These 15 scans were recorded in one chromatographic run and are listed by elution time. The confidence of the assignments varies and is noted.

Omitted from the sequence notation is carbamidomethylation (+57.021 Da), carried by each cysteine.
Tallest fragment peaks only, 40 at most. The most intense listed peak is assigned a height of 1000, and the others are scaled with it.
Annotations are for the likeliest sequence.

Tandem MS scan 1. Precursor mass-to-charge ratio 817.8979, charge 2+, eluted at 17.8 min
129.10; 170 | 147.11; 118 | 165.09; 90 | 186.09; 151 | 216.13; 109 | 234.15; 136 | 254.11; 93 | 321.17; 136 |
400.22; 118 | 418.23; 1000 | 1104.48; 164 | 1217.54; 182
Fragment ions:
y1	147.11
y2	234.15
y3	321.17
y4	418.23
b2	186.09
b11	1104.48
y1-H2O	129.10
y2-H2O	216.13
y4-H2O	400.22
Ranking: {"NANSAHHDSVALPSSK": 0.90}

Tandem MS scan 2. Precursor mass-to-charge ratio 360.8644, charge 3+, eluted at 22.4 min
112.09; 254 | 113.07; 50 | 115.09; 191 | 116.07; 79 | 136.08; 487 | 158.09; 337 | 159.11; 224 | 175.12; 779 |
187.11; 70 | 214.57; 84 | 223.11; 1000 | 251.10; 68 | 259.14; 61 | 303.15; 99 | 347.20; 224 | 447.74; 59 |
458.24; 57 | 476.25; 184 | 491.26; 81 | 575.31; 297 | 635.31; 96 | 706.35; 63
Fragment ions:
y1	175.12
y3	347.20
y4	476.25
y5	575.31
y7^2	447.74
y8^2	491.26
b2	187.11
y1-NH3	158.09
y2-NH3	259.14
y4-H2O	458.24
a2	159.11
int(SY-CO)	223.11
int(SY)	251.10
immonium R-NH3	112.09
immonium Y	136.08
Ranking: {"VSYRVEATR": 0.99}

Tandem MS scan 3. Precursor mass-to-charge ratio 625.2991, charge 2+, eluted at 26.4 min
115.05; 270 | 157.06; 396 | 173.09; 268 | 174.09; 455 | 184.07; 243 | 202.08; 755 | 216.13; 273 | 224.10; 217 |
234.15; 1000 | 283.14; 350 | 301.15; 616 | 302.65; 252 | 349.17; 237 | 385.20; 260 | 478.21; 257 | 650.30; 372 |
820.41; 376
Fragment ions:
y2	234.15
y3	349.17
y4	478.21
y6	650.30
y8	820.41
b2	202.08
b3	301.15
y2-H2O	216.13
b2-H2O	184.07
b3-H2O	283.14
a2	174.09
int(TA)	173.09
Ranking: {"NSVEAVTAEDSK": 0.99}

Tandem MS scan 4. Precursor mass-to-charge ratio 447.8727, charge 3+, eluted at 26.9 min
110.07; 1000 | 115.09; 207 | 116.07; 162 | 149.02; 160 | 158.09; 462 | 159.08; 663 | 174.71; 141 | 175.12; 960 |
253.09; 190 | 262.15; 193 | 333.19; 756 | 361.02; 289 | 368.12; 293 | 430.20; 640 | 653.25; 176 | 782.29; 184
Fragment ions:
y1	175.12
y2	262.15
y3	333.19
b6	653.25
b7	782.29
y1-NH3	158.09
y4-NH3	430.20
a2	159.08
int(HD)	253.09
int(HDD)	368.12
immonium H	110.07
Ranking: {"DAVHDDELNASR": 0.90}

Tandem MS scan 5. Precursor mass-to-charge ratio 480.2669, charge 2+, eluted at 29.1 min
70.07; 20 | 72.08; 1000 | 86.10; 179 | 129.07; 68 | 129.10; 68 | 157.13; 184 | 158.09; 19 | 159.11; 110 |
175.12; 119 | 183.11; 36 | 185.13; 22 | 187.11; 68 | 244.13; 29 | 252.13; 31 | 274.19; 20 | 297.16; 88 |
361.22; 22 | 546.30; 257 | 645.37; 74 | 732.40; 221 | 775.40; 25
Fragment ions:
y1	175.12
y2	274.19
y3	361.22
y5	546.30
y6	645.37
y7	732.40
b2	129.07
y1-NH3	158.09
b4-H2O	297.16
int(VS-CO)	159.11
int(VS)	187.11
int(GVS)	244.13
immonium V	72.08
Ranking: {"AGVSVANSVR": 0.99}

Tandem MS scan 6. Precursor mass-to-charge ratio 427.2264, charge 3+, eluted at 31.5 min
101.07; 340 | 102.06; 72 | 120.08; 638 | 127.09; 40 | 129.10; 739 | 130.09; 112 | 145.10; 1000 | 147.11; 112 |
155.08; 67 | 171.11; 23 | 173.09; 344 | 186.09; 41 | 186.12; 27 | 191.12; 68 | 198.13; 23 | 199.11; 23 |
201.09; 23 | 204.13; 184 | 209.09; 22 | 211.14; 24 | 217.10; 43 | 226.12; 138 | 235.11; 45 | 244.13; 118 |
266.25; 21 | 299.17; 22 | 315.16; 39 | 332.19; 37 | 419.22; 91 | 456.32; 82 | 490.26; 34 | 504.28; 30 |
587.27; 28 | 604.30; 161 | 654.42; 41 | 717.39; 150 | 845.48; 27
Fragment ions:
y1	147.11
y2	204.13
y3	332.19
y4	419.22
y5	490.26
y6	604.30
y7	717.39
y8	845.48
b2	173.09
y1-H2O	129.10
y1-NH3	130.09
y2-H2O	186.12
y3-NH3	315.16
y6-NH3	587.27
b2-H2O	155.08
a2	145.10
int(NA)	186.09
int(DK)	244.13
int(LNA)	299.17
int(FDKL)	504.28
immonium Q	101.07
immonium F	120.08
Ranking: {"TAFDKLNASQGK": 0.99}

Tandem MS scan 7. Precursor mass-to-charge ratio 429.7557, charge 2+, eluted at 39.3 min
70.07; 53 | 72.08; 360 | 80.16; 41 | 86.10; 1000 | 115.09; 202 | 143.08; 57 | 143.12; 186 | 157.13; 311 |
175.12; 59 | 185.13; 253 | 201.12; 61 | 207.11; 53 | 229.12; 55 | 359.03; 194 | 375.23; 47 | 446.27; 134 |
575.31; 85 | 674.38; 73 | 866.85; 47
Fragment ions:
y1	175.12
y4	446.27
y5	575.31
y6	674.38
b2	185.13
a2	157.13
int(VT)	201.12
int(VE)	229.12
immonium V	72.08
immonium L/I	86.10
Ranking: {"LAVEVTAR": 0.80}

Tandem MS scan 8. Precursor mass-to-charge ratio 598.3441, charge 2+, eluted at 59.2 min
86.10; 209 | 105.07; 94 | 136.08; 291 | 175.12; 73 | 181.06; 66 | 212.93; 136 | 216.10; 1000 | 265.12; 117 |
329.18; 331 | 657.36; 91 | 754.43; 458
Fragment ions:
y1	175.12
y7	657.36
y8	754.43
b2	216.10
b3	329.18
immonium L/I	86.10
Ranking: {"SQILPPGSLAGR": 0.90}

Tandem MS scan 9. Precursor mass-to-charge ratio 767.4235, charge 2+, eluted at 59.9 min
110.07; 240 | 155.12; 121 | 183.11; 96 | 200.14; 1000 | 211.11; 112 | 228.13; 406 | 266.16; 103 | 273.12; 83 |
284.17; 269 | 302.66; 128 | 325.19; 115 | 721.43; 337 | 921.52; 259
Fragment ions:
y2	284.17
y6	721.43
y8	921.52
b2	228.13
y2-H2O	266.16
b2-NH3	211.11
a2	200.14
int(GNT)	273.12
int(PLN)	325.19
immonium H	110.07
Ranking: {"NIGNTIAEPLNIHK": 0.90}

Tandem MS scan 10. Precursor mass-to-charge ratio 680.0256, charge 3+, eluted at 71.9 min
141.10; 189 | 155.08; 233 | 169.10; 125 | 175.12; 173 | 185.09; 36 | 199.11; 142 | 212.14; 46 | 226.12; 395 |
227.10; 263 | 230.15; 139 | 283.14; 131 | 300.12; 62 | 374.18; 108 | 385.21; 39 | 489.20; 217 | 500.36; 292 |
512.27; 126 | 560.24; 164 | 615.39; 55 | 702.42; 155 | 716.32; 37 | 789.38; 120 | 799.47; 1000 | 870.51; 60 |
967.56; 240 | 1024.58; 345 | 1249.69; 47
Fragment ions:
y1	175.12
y4	500.36
y5	615.39
y6	702.42
y7	799.47
y8	870.51
y9	967.56
y10	1024.58
y12	1249.69
b2	230.15
b7	789.38
b2-H2O	212.14
int(AP-CO)	141.10
int(GP)	155.08
int(AP)	169.10
int(PS)	185.09
int(PE-CO)	199.11
int(PQ)	226.12
int(PE)	227.10
int(PQG)	283.14
int(PSD)	300.12
int(PEFD)	489.20
int(PSDLV)	512.27
int(PEFDA)	560.24
Ranking: {"TKPEFDAPQGPAPSDLVIR": 0.99}

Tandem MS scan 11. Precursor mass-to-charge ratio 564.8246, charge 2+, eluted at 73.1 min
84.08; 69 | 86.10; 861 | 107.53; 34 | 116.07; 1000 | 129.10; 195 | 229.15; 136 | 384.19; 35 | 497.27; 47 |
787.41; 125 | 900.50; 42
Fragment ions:
y1	116.07
y2	229.15
b9	787.41
b10	900.50
int(PAASG)	384.19
int(PAASGI)	497.27
immonium K-NH3	84.08
immonium L/I	86.10
Ranking: {"AGFKPAASGILP": 0.90}

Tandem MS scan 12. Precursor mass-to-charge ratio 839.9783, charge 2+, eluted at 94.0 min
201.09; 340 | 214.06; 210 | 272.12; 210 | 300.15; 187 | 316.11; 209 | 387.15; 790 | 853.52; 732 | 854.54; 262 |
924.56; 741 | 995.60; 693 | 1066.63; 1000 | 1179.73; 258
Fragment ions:
y8	853.52
y9	924.56
y10	995.60
y11	1066.63
y12	1179.73
b3	300.15
int(AE)	201.09
int(AEA)	272.12
int(DAE)	316.11
int(DAEA)	387.15
Ranking: {"IDAEAIAAAPALQVVAR": 0.90}

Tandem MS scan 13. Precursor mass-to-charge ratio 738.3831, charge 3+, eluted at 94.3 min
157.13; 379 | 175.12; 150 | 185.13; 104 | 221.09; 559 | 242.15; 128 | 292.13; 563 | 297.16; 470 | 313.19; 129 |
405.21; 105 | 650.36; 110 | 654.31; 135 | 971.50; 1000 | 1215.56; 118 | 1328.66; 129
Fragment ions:
y1	175.12
y6	650.36
y9	971.50
y11	1215.56
y12	1328.66
b2	185.13
b4	405.21
a2	157.13
int(YG)	221.09
int(QL)	242.15
int(YGA)	292.13
int(PAQ)	297.16
int(AQL)	313.19
int(PAQLED)	654.31
Ranking: {"ALYGALPAQLEDPHSFASGLR": 0.90}

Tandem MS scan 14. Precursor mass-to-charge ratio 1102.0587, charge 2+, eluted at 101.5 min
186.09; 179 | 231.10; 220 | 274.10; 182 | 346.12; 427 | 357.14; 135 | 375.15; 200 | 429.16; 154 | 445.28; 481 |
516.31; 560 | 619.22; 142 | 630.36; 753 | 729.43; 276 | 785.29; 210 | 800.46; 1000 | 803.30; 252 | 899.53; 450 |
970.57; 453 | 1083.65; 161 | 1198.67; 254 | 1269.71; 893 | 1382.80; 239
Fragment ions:
y4	445.28
y5	516.31
y6	630.36
y8	800.46
y9	899.53
y10	970.57
y11	1083.65
y12	1198.67
y13	1269.71
y14	1382.80
b3	274.10
b4	375.15
b6	619.22
b4-H2O	357.14
b8-H2O	803.30
int(NA)	186.09
int(ET)	231.10
int(TED)	346.12
Ranking: {"SGETEDTTIADLAVAVNAGQIK": 0.99}

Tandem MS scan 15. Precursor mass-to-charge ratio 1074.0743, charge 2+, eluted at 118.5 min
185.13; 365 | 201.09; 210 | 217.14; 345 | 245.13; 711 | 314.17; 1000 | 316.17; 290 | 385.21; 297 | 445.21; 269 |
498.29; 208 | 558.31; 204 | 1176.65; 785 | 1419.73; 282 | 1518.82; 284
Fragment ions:
y12	1176.65
y14	1419.73
y15	1518.82
b2	245.13
b3	316.17
b4	445.21
b5	558.31
a2	217.14
int(LA)	185.13
int(AE)	201.09
int(LAE)	314.17
int(AELA)	385.21
Ranking: {"MLAELAVNEPATFASLVATAK": 0.90}

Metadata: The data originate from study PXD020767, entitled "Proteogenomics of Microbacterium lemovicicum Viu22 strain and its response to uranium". organism=Microbacterium sp. LEw-1055. The sample: strain: Viu22. Proteins were cut into peptides with trypsin. Which instrument? Q Exactive HF.